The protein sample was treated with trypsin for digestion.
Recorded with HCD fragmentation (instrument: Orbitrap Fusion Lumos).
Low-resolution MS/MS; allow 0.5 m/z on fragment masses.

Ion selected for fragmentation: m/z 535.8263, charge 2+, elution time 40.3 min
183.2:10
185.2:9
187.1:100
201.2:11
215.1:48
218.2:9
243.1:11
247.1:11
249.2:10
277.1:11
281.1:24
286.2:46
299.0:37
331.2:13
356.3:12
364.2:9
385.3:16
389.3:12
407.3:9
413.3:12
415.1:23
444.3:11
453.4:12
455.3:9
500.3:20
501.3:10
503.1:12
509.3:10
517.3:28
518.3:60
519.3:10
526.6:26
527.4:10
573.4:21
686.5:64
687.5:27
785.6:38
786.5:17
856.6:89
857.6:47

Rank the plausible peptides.
DVAVIELLAK - very high

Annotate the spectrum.
a2 187.1
y2-17 201.2
b2 215.1
y2 218.2
b3 286.2
y3 331.2
b4 385.3
y4 444.3
y5 573.4
y6 686.5
y6 13C 687.5
y7 785.6
y7 13C 786.5
y8 856.6
y8 13C 857.6